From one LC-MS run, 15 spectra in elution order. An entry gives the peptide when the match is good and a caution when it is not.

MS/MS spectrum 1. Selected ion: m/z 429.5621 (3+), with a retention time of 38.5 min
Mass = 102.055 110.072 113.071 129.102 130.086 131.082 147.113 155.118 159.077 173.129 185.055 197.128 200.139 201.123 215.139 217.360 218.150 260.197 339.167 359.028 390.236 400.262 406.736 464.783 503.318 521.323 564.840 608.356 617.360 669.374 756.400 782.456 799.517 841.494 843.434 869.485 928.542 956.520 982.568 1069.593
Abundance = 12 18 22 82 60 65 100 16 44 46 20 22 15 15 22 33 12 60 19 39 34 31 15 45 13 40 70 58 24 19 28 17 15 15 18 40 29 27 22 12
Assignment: DDNIQIGREVK (prob. 0.60)
What each peak is:
- 147.113: y1
- 129.102: y1-H2O
- 130.086: y1-NH3
- 406.736: y7-NH3^2+
- 102.055: imm E

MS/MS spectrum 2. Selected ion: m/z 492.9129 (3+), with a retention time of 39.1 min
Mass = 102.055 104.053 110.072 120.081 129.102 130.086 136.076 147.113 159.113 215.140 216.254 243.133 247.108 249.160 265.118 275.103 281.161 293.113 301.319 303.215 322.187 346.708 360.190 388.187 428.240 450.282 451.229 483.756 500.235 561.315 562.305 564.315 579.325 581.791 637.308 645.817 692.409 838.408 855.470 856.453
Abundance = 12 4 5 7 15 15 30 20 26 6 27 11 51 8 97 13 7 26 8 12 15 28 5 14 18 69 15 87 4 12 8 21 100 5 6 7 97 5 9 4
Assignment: SVQHRDFELSMK (prob. 0.90)
Calculated mass: 1475.7191 Da; Intensity explained: 14%; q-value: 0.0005; Order not fixed by the main ion series: S1-V2, H4-E8, L9-M11
What each peak is:
- 147.113: y1
- 581.791: y9^2+
- 645.817: y10^2+
- 500.235: b8^2+
- 129.102: y1-H2O
- 130.086: y1-NH3
- 637.308: y10-NH3^2+
- 159.113: a2
- 102.055: imm E
- 104.053: imm M
- 110.072: imm H
- 120.081: imm F
Apparently also in the isolation window: EYLEFRK/2 at m/z 492.76, with b2 293.113, y2 303.215, y3 450.282, y4 579.325, y5 692.409, b6 838.408, y6 855.470

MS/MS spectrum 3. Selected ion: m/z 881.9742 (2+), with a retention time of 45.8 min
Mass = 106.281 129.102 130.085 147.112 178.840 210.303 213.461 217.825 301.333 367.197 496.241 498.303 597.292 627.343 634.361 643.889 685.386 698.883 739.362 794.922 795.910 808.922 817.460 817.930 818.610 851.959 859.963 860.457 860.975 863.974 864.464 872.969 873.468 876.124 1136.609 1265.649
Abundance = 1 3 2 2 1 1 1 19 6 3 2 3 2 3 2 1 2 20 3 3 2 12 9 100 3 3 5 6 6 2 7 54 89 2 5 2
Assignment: ELVREGIARAATEGYK (prob. 0.99)
Calculated mass: 1761.9373 Da; Intensity explained: 56%; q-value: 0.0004; Order not fixed by the main ion series: L2-R4, G6-R9, G14-Y15
What each peak is:
- 147.112: y1
- 367.197: y3
- 496.241: y4
- 597.292: y5
- 739.362: y7
- 1136.609: y11
- 1265.649: y12
- 817.460: y15^2+
- 498.303: b4
- 627.343: b5
- 634.361: b12^2+
- 698.883: b13^2+
- 808.922: b15^2+
- 129.102: y1-H2O
- 130.085: y1-NH3
- 872.969: p-H2O^2+
- 873.468: p-NH3^2+

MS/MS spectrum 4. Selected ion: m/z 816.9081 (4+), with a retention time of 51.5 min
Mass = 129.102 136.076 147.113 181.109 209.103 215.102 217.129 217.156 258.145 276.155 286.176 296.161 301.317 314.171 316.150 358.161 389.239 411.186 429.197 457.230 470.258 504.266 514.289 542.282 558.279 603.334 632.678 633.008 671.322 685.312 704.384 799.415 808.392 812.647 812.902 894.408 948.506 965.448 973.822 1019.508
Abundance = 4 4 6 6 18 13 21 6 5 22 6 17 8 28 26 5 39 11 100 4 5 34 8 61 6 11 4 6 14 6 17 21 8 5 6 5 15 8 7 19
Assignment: AHHAAGQAVRSGRLGAGALNPGSYASLEDTSDK (prob. 0.60)
What each peak is:
- 147.113: y1
- 894.408: y8
- 965.448: y9
- 685.312: y13^2+
- 973.822: y30^3+
- 1019.508: y31^3+
- 209.103: b2
- 799.415: b17^2+
- 948.506: b20^2+
- 632.678: b20^3+
- 129.102: y1-H2O
- 181.109: a2
- 812.647: p-NH3^4+
- 358.161: int(LED)
- 136.076: imm Y
- 633.008: b20^3+ isotope
- 812.902: p-NH3^4+ isotope

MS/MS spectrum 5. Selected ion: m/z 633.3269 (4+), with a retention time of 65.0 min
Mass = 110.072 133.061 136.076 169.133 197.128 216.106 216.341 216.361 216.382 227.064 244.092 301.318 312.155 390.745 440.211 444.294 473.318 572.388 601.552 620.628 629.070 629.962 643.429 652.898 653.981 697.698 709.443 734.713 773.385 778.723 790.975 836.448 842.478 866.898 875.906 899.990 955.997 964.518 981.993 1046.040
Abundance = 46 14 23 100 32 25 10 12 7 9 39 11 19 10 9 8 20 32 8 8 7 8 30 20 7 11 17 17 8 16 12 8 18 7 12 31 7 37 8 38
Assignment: unassigned

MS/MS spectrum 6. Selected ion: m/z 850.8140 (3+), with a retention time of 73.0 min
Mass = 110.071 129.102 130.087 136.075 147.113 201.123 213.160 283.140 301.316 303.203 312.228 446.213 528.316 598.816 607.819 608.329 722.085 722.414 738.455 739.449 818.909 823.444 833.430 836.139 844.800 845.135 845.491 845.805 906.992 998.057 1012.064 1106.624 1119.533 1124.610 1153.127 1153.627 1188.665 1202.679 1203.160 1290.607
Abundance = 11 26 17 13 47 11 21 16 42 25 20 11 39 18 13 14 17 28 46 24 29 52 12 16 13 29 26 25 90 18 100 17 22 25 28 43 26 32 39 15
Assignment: VTGETRVLSSTTVLPRDPLPQGVK (prob. 0.90)
Calculated mass: 2549.4177 Da; Intensity explained: 57%; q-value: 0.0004; Order not fixed by the main ion series: V1-T2, G3-L14, P15-D17, P18-L19, P20-Q21
What each peak is:
- 147.113: y1
- 303.203: y3
- 528.316: y5
- 738.455: y7
- 1106.624: y10
- 201.123: b2
- 906.992: b17^2+
- 1012.064: b19^2+
- 1124.610: b21^2+
- 1153.127: b22^2+
- 1202.679: b23^2+
- 129.102: y1-H2O
- 130.087: y1-NH3
- 607.819: b12-H2O^2+
- 844.800: p-H2O^3+
- 845.135: p-NH3^3+
- 213.160: int(VL)
- 283.140: int(PQG)
- 1153.627: b22^2+ isotope

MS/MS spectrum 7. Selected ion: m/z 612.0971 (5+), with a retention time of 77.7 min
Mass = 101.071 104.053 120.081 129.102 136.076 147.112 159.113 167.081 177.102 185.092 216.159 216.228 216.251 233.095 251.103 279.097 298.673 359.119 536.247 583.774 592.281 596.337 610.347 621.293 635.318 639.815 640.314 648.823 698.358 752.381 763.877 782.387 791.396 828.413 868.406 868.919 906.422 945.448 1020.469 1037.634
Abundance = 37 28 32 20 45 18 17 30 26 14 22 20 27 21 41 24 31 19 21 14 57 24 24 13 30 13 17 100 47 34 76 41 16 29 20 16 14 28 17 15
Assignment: EMASGVNTRIDDLQMVLNQTEDHRQR (prob. 0.60)
What each peak is:
- 596.337: y4
- 298.673: y4^2+
- 592.281: y9^2+
- 648.823: y10^2+
- 698.358: y11^2+
- 763.877: y12^2+
- 583.774: y9-NH3^2+
- 639.815: y10-H2O^2+
- 640.314: y10-NH3^2+
- 233.095: a2
- 101.071: imm Q
- 104.053: imm M
Apparently also in the isolation window: GFNDGLEELCK/2 at m/z 612.78, with y1 147.112, y5 621.293, y7 791.396, y8 906.422, y9 1020.469

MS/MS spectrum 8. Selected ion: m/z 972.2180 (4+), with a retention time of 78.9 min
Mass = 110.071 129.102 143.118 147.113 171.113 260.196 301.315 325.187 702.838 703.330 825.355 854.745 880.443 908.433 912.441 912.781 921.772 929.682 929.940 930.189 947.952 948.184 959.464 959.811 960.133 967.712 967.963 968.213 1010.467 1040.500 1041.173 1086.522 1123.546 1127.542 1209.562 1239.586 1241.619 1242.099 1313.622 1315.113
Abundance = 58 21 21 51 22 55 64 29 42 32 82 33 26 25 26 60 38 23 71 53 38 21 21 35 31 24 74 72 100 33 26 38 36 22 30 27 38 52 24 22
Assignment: VASGSDLHLTDIDSDSNRGSIILDSGHLSTASSSDDLK (prob. 0.90)
Calculated mass: 3884.8512 Da; Intensity explained: 53%; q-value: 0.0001; Order not fixed by the main ion series: V1-A2, S3-H8, T10-D13, S14-I22, L23-D24, S25-G26, S29-D36
What each peak is:
- 147.113: y1
- 260.196: y2
- 1010.467: y10
- 1123.546: y11
- 702.838: y14^2+
- 854.745: y25^3+
- 1040.500: y30^3+
- 171.113: b2
- 880.443: b9
- 1127.542: b22^2+
- 1241.619: b24^2+
- 1313.622: b26^2+
- 921.772: b27^3+
- 959.464: b28^3+
- 1209.562: b36^3+
- 129.102: y1-H2O
- 143.118: a2
- 967.712: p-H2O^4+
- 967.963: p-NH3^4+
- 110.071: imm H
- 968.213: p-NH3^4+ isotope

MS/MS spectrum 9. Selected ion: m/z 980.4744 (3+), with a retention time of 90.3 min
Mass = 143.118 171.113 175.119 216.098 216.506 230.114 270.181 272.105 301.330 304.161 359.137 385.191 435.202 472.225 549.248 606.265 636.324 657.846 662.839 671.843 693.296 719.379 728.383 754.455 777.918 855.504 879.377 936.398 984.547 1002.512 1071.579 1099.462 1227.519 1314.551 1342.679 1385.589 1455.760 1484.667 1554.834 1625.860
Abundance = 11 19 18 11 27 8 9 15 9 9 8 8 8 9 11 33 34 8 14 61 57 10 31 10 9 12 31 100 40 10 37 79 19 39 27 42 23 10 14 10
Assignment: AVVSQRLTESPCALVASQYGWSGNMER (prob. 0.99)
Calculated mass: 2938.4066 Da; Intensity explained: 94%; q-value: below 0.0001; Order not fixed by the main ion series: A1-V2, S4-L7, P11-C12
What each peak is:
- 175.119: y1
- 304.161: y2
- 435.202: y3
- 549.248: y4
- 606.265: y5
- 693.296: y6
- 879.377: y7
- 936.398: y8
- 1099.462: y9
- 1227.519: y10
- 1314.551: y11
- 1385.589: y12
- 1484.667: y13
- 171.113: b2
- 270.181: b3
- 754.455: b7
- 855.504: b8
- 984.547: b9
- 1071.579: b10
- 636.324: b12^2+
- 1342.679: b13
- 671.843: b13^2+
- 1455.760: b14
- 728.383: b14^2+
- 1554.834: b15
- 777.918: b15^2+
- 1625.860: b16
- 1002.512: b19^2+
- 662.839: b13-H2O^2+
- 719.379: b14-H2O^2+
- 143.118: a2
- 216.098: int(SQ)
- 272.105: int(PCA)
- 359.137: int(SPCA)
- 385.191: int(PCAL)

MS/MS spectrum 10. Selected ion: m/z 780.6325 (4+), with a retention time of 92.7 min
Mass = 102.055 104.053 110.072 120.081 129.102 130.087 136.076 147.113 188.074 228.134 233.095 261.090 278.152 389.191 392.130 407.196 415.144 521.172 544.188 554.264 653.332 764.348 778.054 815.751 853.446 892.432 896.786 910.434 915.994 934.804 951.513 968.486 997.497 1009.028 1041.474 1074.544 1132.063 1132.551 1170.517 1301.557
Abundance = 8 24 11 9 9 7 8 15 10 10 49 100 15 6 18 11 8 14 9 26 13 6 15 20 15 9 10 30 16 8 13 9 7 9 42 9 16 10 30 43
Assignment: ESTDEILGRSTFEEEGREVADITHALSK (prob. 0.90)
Calculated mass: 3118.5055 Da; Intensity explained: 21%; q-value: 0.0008; Order not fixed by the main ion series: D4-E5, G8-S27
What each peak is:
- 147.113: y1
- 778.054: y21^3+
- 815.751: y22^3+
- 853.446: y23^3+
- 934.804: y25^3+
- 968.486: y26^3+
- 997.497: y27^3+
- 129.102: y1-H2O
- 130.087: y1-NH3
- 415.144: b4-H2O
- 544.188: b5-H2O
- 102.055: a1
- 110.072: imm H
- 120.081: imm F
Apparently also in the isolation window: MEMEMEQVFEMK/2 at m/z 781.32, with b2 261.090, y2 278.152, b3 392.130, y3 407.196, b4 521.172, y4 554.264, y5 653.332, y7 910.434, y8 1041.474, y9 1170.517, y10 1301.557

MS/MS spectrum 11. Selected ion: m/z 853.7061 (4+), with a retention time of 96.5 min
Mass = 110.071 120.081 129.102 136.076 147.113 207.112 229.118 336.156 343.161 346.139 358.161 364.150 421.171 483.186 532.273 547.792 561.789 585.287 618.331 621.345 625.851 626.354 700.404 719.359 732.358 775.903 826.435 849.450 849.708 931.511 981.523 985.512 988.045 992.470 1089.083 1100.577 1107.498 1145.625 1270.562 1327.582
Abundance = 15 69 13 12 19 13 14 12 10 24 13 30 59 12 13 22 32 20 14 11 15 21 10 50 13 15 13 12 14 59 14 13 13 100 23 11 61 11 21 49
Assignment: LDELMGRGLHLSDIPIHDATRDVILVGEQAK (prob. 0.90)
Calculated mass: 3410.7980 Da; Intensity explained: 38%; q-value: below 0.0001; Order not fixed by the main ion series: L1-D2, L4-L9, S12-D13, P15-I16, H17-D18, A19-V26, G27-A30
What each peak is:
- 147.113: y1
- 532.273: y5
- 700.404: y13^2+
- 826.435: y15^2+
- 931.511: y17^2+
- 621.345: y17^3+
- 988.045: y18^2+
- 1089.083: y20^2+
- 1145.625: y21^2+
- 229.118: b2
- 358.161: b3
- 985.512: b9
- 561.789: b10^2+
- 618.331: b11^2+
- 719.359: b13^2+
- 775.903: b14^2+
- 129.102: y1-H2O
- 849.450: p-NH3^4+
- 110.071: imm H

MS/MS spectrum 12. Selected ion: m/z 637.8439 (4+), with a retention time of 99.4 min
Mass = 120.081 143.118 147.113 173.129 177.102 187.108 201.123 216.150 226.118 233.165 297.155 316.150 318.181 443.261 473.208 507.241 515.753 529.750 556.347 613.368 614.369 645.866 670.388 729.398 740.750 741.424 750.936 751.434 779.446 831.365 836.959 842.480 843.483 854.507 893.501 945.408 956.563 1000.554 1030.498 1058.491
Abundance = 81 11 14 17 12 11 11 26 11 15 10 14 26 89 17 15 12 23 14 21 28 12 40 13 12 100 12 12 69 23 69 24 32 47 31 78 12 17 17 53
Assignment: GSGFSLDVIDGPISQRENLRLFK (prob. 0.90)
Calculated mass: 2547.3445 Da; Intensity explained: 29%; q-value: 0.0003; Order not fixed by the main ion series: G1-L6, D7-V8, P12-I13, S14-F22
What each peak is:
- 147.113: y1
- 645.866: y10^2+
- 750.936: y12^2+
- 779.446: y13^2+
- 836.959: y14^2+
- 893.501: y15^2+
- 1000.554: y17^2+
- 316.150: int(SLD)
- 120.081: imm F
- 751.434: y12^2+ isotope

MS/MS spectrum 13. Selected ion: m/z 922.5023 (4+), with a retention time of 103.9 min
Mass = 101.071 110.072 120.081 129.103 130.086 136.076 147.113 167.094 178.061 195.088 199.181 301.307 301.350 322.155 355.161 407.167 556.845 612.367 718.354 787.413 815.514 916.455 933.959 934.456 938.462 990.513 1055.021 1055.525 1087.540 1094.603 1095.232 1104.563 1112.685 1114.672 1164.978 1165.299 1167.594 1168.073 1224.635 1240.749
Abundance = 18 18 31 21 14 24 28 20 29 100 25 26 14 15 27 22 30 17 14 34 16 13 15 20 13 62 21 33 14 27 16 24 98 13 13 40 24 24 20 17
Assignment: GHPDPTLPQPQRLQWDLPEQIQPSISLALRGAK (prob. 0.90)
Calculated mass: 3685.9693 Da; Intensity explained: 57%; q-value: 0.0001; Order not fixed by the main ion series: G1-H2, P3-D4, P5-L7, P8-D16, P18-Q20, P23-I25, S26-A32
What each peak is:
- 147.113: y1
- 815.514: y8
- 1112.685: y11
- 556.845: y11^2+
- 1240.749: y12
- 1164.978: y31^3+
- 195.088: b2
- 407.167: b4
- 718.354: b7
- 933.959: b16^2+
- 990.513: b17^2+
- 1167.594: b20^2+
- 129.103: y1-H2O
- 130.086: y1-NH3
- 612.367: y12-NH3^2+
- 167.094: a2
- 355.161: int(PEQ)
- 101.071: imm Q
- 110.072: imm H
- 934.456: b16^2+ isotope

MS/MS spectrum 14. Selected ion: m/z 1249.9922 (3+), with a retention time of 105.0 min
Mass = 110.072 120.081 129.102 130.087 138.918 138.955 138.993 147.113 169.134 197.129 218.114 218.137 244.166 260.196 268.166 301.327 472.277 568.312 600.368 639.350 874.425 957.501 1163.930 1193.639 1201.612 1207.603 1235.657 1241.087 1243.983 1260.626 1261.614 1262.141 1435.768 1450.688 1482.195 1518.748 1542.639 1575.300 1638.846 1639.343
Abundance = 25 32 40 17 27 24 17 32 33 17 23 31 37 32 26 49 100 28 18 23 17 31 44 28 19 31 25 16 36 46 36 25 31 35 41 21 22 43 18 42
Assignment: GSIMLDREASSLPQLVEMIADHQIETGLLKPDLK (prob. 0.60)
What each peak is:
- 147.113: y1
- 260.196: y2
- 472.277: y4
- 600.368: y5
- 1260.626: b12
- 1261.614: b23^2+
- 1638.846: b30^2+
- 129.102: y1-H2O
- 130.087: y1-NH3
- 1235.657: y22-H2O^2+
- 1243.983: p-H2O^3+
- 110.072: imm H
- 1639.343: b30^2+ isotope

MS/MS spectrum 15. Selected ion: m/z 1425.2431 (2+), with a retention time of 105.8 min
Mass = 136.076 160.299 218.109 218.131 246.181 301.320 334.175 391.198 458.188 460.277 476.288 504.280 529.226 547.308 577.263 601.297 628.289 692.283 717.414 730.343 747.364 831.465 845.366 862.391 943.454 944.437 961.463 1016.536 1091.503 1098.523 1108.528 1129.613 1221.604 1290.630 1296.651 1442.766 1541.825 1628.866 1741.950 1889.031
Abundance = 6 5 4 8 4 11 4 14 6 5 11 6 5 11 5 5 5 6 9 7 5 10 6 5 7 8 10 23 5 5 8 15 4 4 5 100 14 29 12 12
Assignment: GLYGINEDVFLSVPCILGQNGISDVVK (prob. 0.99)
Calculated mass: 2848.4681 Da; Intensity explained: 86%; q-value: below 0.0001; Order not fixed by the main ion series: G1-Y3, N6-E7, P14-I16, G18-Q19, G21-I22, D24-V25, V26-K27
What each peak is:
- 246.181: y2
- 460.277: y4
- 547.308: y5
- 717.414: y7
- 831.465: y8
- 1016.536: y10
- 1129.613: y11
- 1442.766: y14
- 1541.825: y15
- 1628.866: y16
- 1741.950: y17
- 1889.031: y18
- 334.175: b3
- 391.198: b4
- 504.280: b5
- 747.364: b7
- 862.391: b8
- 961.463: b9
- 1108.528: b10
- 1221.604: b11
- 601.297: b6-NH3
- 730.343: b7-NH3
- 845.366: b8-NH3
- 943.454: b9-H2O
- 944.437: b9-NH3
- 1091.503: b10-NH3
- 1290.630: b12-H2O
- 476.288: a5
- 458.188: int(NEDV)
- 136.076: imm Y

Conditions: The sample was sourced from Mus musculus. The sample: strain: C57BL/10J; extract: SDS lysate, MED FASP LysC and trypsin digest. The enzyme used for digestion was trypsin. Data were collected with HCD fragmentation on Q Exactive HF.